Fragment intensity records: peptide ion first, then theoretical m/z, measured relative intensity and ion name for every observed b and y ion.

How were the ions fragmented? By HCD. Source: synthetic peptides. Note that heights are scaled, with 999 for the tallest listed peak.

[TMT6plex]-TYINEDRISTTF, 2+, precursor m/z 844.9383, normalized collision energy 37
pic 166.09 / 150 y1
pic 267.13 / 210 y2
pic 331.22 / 689 b1
pic 494.28 / 689 b2
pic 561.29 / 420 b7^2
pic 607.37 / 709 b3
pic 711.87 / 90 b10^2
pic 721.41 / 579 b4
pic 724.40 / 999 y6
pic 762.40 / 250 b11^2
pic 839.43 / 470 y7
pic 850.45 / 470 b5
pic 965.48 / 769 b6
pic 968.47 / 140 y8
pic 1082.51 / 350 y9
pic 1195.60 / 380 y10
pic 1358.66 / 589 y11

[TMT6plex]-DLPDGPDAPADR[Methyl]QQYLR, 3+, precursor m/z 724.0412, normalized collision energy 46
pic 175.12 / 420 y1
pic 288.20 / 50 y2
pic 345.20 / 999 b1
pic 439.25 / 110 y6^2
pic 451.27 / 40 y3
pic 458.28 / 360 b2
pic 555.33 / 20 b3
pic 579.32 / 40 y4
pic 580.81 / 20 y9^2
pic 616.33 / 100 y10^2
pic 670.36 / 170 b4
pic 707.38 / 60 y5
pic 727.38 / 100 b5
pic 750.88 / 20 y13^2
pic 939.46 / 40 b7

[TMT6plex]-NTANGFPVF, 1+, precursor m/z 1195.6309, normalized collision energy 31
pic 344.21 / 120 b1
pic 362.21 / 70 y3
pic 445.26 / 160 b2
pic 516.30 / 190 b3
pic 630.34 / 340 b4
pic 687.36 / 689 b5
pic 834.43 / 999 b6
pic 931.48 / 80 b7
pic 1030.55 / 230 b8

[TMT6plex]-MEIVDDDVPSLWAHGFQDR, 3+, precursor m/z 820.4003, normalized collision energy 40
pic 175.12 / 400 y1
pic 290.15 / 30 y2
pic 361.21 / 150 b1
pic 380.18 / 110 y6^2
pic 415.70 / 20 y7^2
pic 418.20 / 40 y3
pic 490.25 / 609 b2
pic 508.74 / 30 y8^2
pic 565.27 / 70 y4
pic 603.34 / 659 b3
pic 622.29 / 380 y5
pic 702.41 / 300 b4
pic 759.35 / 290 y6
pic 817.43 / 260 b5
pic 830.39 / 310 y7
pic 932.46 / 190 b6
pic 1016.47 / 230 y8
pic 1047.49 / 999 b7
pic 1129.55 / 60 y9
pic 1146.56 / 160 b8
pic 1216.59 / 100 y10
pic 1313.64 / 210 y11
pic 1330.64 / 20 b10